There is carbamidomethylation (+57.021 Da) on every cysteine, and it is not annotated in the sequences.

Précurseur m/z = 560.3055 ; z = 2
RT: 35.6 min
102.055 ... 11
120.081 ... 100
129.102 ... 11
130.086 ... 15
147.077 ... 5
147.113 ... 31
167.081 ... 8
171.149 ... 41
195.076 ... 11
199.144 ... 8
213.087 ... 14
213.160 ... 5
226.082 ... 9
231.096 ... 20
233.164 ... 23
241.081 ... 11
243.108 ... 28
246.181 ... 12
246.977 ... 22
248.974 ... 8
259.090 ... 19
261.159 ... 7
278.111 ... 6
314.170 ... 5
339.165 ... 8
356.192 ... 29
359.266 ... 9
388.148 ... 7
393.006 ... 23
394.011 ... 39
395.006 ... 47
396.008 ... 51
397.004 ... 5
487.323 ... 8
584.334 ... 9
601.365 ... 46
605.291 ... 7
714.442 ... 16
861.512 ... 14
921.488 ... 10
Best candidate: EEFINQLVK
Certainty: 0.99
Modified residues: none | Bond coverage: 7 of 8 | Protein: Ribosomal 60S subunit protein L7A (DASC09_000330, A0AAV5QD89) | Precursor neutral mass: 1118.596 Da | Stretches of unproven order: none
Assigned peaks: y(1) +K at 147.11, y(2) +V at 246.18, y(3) +L at 359.27, y(4) +Q at 487.32, y(5) +N at 601.37, y(6) +I at 714.44, y(7) +F at 861.51, b(2) +EE at 259.09, y(1)-H2O at 129.10, y(1)-NH3 at 130.09, y(5)-NH3 at 584.33, b(2)-H2O at 241.08, b(3)-H2O at 388.15, a(1) at 102.06, a(2) at 231.10, internal LV at 213.16, internal FI-CO at 233.16, internal NQ at 243.11, internal FI at 261.16, internal INQ at 356.19, imm(F) at 120.08

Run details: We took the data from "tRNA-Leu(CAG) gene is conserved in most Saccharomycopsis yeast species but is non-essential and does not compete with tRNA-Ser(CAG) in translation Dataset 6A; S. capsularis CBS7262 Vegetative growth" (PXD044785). The sample was prepared from Saccharomycopsis capsularis. Experimental condition: strain: CBS7262; material: cells; time: vegetative growth, 3 days; medium: YPD agar. Proteolytic enzyme: trypsin. The spectra come from Q Exactive, and fragmentation was by HCD.